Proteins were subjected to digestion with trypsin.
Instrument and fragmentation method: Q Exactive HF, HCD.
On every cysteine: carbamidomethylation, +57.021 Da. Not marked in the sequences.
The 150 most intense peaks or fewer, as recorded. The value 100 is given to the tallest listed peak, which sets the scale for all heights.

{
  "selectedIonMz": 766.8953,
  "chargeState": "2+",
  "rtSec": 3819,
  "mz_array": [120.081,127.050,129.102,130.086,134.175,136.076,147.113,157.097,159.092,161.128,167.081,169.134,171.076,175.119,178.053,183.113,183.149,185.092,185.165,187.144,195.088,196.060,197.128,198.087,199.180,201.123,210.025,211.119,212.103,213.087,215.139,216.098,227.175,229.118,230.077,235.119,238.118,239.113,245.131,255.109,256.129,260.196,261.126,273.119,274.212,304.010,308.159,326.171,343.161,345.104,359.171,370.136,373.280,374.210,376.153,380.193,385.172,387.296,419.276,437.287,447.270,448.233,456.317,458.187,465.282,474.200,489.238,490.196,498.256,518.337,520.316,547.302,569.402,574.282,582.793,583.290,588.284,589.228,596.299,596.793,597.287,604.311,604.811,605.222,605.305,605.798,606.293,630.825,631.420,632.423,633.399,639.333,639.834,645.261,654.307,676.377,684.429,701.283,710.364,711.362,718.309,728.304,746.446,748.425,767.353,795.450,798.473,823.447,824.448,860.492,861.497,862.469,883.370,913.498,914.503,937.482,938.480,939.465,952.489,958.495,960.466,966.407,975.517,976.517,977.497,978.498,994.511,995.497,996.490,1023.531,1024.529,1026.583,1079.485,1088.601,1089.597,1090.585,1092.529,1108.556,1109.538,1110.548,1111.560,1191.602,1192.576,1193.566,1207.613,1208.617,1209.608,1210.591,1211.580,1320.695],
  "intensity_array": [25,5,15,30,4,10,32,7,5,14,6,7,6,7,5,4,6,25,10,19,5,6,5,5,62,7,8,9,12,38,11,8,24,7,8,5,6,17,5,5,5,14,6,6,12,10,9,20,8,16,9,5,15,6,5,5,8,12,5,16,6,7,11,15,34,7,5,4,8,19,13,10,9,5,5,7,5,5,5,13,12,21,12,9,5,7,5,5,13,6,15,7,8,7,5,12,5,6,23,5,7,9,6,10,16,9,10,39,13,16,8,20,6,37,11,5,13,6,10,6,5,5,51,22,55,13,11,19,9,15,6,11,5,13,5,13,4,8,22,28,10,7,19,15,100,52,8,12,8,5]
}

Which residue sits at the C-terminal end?
R, that is, arginine.

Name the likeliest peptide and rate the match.
1) DPLPSAELYVLCR: 99%

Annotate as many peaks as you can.
136.08 Y immonium
175.12 y1
185.09 a2
213.09 b2
238.12 internal PSA-18
256.13 internal PSA
308.16 b3-18
326.17 b3
385.17 internal PSAE
448.23 y3
498.26 internal PSAEL
547.30 y4
604.31 y10(2+)
604.81 y10(2+) M+1
710.36 y5
711.36 y5 M+1
823.45 y6
824.45 y6 M+1
952.49 y7
1023.53 y8
1024.53 y8 M+1
1207.61 y10
1208.62 y10 M+1
1320.70 y11
Probably mixed in: IITHPNFNGNTLDNDIM[+15.9949]LIK (3+), giving y1 147.11, b2 227.18, y2 260.20, y3 373.28, b4 465.28, y4 520.32, y5 633.40, b6 676.38, y6 748.43, y7 862.47, b8 937.48, y8 977.50, b9 994.51, y9 1090.59, b10 1108.56